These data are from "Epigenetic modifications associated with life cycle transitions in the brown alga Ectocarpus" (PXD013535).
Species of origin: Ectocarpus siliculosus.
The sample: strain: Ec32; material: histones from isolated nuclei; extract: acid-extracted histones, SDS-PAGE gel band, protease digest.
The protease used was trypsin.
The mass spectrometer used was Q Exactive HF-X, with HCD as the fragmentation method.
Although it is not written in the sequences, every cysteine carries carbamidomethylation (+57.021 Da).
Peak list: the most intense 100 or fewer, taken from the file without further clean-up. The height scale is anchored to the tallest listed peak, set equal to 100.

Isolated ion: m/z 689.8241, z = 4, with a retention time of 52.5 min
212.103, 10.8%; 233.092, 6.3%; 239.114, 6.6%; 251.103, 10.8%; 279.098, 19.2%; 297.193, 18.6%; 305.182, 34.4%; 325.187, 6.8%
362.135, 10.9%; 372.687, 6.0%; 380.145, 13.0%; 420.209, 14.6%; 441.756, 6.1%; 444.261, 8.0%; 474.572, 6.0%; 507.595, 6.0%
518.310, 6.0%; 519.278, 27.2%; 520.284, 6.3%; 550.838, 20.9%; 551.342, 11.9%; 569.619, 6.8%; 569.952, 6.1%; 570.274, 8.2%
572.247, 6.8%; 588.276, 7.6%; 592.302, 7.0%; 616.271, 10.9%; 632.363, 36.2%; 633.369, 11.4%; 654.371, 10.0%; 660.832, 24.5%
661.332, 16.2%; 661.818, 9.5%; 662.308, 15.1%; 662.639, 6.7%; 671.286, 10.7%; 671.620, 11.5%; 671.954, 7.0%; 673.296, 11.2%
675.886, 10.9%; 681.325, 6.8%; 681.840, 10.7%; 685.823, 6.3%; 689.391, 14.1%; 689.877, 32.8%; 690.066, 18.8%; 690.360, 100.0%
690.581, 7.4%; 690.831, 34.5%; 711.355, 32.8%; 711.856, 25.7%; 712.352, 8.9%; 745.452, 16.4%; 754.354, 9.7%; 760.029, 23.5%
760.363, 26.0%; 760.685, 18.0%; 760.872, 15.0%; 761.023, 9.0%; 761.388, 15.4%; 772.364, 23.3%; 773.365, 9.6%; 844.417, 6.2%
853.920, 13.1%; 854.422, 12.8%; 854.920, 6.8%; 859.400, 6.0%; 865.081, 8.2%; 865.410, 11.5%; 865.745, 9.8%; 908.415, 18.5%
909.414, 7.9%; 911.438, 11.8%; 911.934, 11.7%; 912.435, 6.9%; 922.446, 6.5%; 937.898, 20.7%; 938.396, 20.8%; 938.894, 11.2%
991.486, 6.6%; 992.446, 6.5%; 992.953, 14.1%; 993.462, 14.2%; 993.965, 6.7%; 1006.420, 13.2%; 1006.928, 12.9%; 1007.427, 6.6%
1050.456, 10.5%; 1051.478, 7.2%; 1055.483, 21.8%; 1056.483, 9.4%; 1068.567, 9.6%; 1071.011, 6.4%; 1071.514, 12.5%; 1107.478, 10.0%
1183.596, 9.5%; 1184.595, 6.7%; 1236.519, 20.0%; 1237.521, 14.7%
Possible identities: {"YDTVHGVYDGEVTHDGEHLIVDGTK": 0.99}
PTMs: none; Precursor error: -1.9 ppm; Backbone bonds with an ion: 21 of 24; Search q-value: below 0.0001; Organism: Ectocarpus siliculosus; Measured neutral mass: 2755.267 Da
Fragment ions: 239.114 = int TH; 251.103 = a2+; 279.098 = b2+; 305.182 = y3+; 362.135 = b3-H2O+; 380.145 = b3+; 420.209 = y4+; 441.756 = y8++; 474.572 = y13+++; 507.595 = y14+++; 519.278 = y5+; 520.284 = y5+ 13C; 569.619 = y16+++; 569.952 = y16+++ 13C; 588.276 = a5+; 592.302 = y11++; 616.271 = b5+; 632.363 = y6+; 633.369 = y6+ 13C; 660.832 = y12++; 661.332 = y12++ 13C; 662.308 = y18+++; 662.639 = y18+++ 13C; 671.286 = b18+++; 671.620 = b18+++ 13C; 671.954 = b18+++ 13C2; 673.296 = b6+; 711.355 = y13++; 711.856 = y13++ 13C; 712.352 = y13++ 13C2; 745.452 = y7+; 754.354 = b7-H2O+; 760.029 = y21+++; 760.363 = y21+++ 13C; 772.364 = b7+; 773.365 = b7+ 13C; 853.920 = y16++; 854.422 = y16++ 13C; 854.920 = y16++ 13C2; 865.081 = y24+++; 865.410 = y24+++ 13C; 865.745 = y24+++ 13C2; 911.438 = y17++; 911.934 = y17++ 13C; 912.435 = y17++ 13C2; 937.898 = b17++; 938.396 = b17++ 13C; 938.894 = b17++ 13C2; 1006.420 = b18++; 1006.928 = b18++ 13C; 1007.427 = b18++ 13C2; 1050.456 = b9+; 1068.567 = y10+; 1071.011 = y20++; 1071.514 = y20++ 13C; 1107.478 = b10+; 1183.596 = y11+; 1184.595 = y11+ 13C; 1236.519 = b11+; 1237.521 = b11+ 13C